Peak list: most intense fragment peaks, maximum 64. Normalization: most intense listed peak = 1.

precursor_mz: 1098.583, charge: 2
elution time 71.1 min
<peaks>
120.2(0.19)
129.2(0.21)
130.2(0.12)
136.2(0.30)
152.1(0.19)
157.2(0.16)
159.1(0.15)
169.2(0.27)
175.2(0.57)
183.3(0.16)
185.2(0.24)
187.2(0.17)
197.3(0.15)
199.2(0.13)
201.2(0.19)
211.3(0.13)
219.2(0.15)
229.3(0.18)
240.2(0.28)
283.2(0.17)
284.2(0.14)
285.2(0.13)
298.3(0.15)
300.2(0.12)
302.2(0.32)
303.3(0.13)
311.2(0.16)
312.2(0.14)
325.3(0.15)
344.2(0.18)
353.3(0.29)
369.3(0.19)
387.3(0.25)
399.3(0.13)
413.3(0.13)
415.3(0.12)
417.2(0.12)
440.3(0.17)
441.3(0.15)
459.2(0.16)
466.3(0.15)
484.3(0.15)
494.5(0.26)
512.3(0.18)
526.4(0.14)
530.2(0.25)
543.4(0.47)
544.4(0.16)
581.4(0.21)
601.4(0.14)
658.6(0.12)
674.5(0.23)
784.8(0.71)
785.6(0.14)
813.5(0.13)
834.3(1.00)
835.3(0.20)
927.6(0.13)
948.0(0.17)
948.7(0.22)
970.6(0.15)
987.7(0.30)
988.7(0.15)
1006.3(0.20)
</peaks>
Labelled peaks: 175.2 = y1, 543.4 = y4, 987.7 = y8, 784.8 = y14^2, 834.3 = y15^2, 187.2 = b2, 302.2 = b3, 415.3 = b4, 530.2 = b5, 157.2 = y1-H2O, 526.4 = y4-NH3, 970.6 = y8-NH3, 169.2 = b2-H2O, 512.3 = b5-H2O, 159.1 = a2, 387.3 = a4, 601.4 = a6, 544.4 = y4 isotope, 988.7 = y8 isotope
Proposed peptide: AN(+0.98)DIDVPAALIDSEIDVLRR, 85%; or another sequence or form, 15%
PTMs: deamidation on N2 | Molecular formula: C94H158N26O34 | Theoretical neutral mass: 2195.1434 Da | Matched intensity: 42% | Protein: Trigger factor (tig, P0A851) | Taxon: Escherichia coli | Residues the ladder does not order: A1-N2, P7-D12, S13-D16, V17-R19

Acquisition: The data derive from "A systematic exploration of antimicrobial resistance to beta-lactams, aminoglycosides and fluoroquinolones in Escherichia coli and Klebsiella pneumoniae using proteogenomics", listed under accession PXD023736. Species sampled: Escherichia coli. Sample details: material: cell pellet; medium: Mueller-Hinton II broth; time: overnight culture. The proteins underwent trypsin digestion. The mass spectrometer used was Orbitrap Fusion Lumos, with HCD as the fragmentation method. MS2 resolution: low (0.5 m/z tolerance).